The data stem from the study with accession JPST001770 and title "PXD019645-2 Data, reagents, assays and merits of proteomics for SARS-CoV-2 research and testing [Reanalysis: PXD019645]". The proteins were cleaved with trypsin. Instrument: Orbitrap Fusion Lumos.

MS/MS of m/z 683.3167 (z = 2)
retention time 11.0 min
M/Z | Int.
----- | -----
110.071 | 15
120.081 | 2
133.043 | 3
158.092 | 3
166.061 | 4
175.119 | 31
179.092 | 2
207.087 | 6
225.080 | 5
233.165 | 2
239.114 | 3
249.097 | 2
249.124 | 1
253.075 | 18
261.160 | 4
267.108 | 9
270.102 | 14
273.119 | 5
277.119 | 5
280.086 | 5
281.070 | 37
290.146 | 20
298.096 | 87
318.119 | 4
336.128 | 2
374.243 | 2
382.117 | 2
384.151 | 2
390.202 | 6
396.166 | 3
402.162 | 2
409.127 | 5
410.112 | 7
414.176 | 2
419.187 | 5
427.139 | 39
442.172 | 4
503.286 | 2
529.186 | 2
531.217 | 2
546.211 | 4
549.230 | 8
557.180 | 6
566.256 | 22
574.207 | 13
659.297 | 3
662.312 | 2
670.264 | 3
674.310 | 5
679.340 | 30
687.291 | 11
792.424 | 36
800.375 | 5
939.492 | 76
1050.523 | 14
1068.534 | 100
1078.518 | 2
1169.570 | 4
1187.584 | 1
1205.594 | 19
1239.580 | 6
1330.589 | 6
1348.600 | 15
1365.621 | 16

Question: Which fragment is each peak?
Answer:
1068.534	y8
298.096	b2
939.492	y7
427.139	b3
792.424	y6
175.119	y1
679.340	y5
566.256	y4
290.146	y2
1205.594	y9
1365.621	parent
110.071	H immonium
1050.523	y8-H2O
270.102	a2
574.207	b4
687.291	b5
267.108	int. HE
549.230	y4-NH3
390.202	int. EFL
800.375	b6
419.187	y3
277.119	int. EF
280.086	b2-H2O
674.310	parent-H2O^2+
409.127	b3-H2O
273.119	y2-NH3
261.160	int. FL
546.211	a4
133.043	a1
239.114	int. HE-CO
396.166	int. HEF-H2O
659.297	a5
158.092	y1-NH3
414.176	int. HEF
249.097	int. HE-H2O
374.243	int. FLI
120.081	F immonium
402.162	y3-NH3
662.312	y5-NH3
233.165	int. FL-CO
503.286	int. EFLI
1187.584	y9-H2O
249.124	int. EF-CO

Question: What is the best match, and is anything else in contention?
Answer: C(cam)HEFLIFEDR (secure, 99%)

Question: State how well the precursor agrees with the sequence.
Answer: From the calculated m/z, 683.3164, an error of +0.4 ppm follows.